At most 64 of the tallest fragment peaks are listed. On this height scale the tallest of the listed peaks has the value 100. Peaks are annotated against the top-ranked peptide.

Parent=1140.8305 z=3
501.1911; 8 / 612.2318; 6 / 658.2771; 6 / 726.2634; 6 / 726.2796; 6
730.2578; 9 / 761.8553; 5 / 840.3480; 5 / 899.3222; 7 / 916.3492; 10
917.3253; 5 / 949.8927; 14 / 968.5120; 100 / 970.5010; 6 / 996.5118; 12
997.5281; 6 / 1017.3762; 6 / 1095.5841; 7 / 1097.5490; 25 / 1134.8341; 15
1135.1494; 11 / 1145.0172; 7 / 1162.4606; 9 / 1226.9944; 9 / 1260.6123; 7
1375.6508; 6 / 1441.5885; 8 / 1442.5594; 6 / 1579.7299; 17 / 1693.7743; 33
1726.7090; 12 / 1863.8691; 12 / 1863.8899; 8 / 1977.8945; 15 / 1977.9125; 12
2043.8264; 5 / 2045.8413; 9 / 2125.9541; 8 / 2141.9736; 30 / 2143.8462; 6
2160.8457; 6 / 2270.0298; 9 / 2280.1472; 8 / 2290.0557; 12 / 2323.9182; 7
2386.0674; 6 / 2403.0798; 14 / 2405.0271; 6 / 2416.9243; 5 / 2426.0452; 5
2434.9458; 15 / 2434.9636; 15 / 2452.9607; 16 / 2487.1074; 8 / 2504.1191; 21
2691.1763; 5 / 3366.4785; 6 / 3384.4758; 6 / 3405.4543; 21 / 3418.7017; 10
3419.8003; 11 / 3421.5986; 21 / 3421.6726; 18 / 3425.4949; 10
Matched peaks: y8 at 968.5120, y9 +E at 1097.5490, y10 +Y at 1260.6123, y11 +D at 1375.6508, y12 2+ +F at 761.8553, y13 +G at 1579.7299, y14 +N at 1693.7743, y16 +GI at 1863.8899, y18 +YD at 2141.9736, y19 2+ +F at 1145.0172, y20 +N at 2403.0798, y21 +T at 2504.1191, b4 at 501.1911, b6 +DN at 730.2578, b7 +W at 916.3492, b8 +T at 1017.3762, b11 +NFY at 1441.5885, b14 +DGI at 1726.7090, y20-NH3 at 2386.0674, y21-NH3 at 2487.1074, b7-NH3 at 899.3222, b20-NH3 at 2434.9458, precursor-NH3 3+ at 1134.8341
Candidates, best first:
1. ENQEDNWTNFYDGINGFDYEPGYEYVIK picked at isotope +1 60%
2. ENQEDNWTN[+0.9840]FYDGINGFDYEPGYEYVIK 15%
3. ENQEDN[+0.9840]WTNFYDGINGFDYEPGYEYVIK 10%
Taxon: Chryseobacterium nematophagum
Neutral mass: 3419.470 Da (M+1 peak)

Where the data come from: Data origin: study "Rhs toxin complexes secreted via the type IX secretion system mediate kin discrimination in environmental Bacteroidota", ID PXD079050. The sample originates from Chryseobacterium nematophagum. Conditions of this sample: material: culture supernatant (secreted proteins); genotype: wild type; time: overnight culture; extract: TCA precipitation. Peptides were produced with trypsin as the protease. Acquired on timsTOF HT.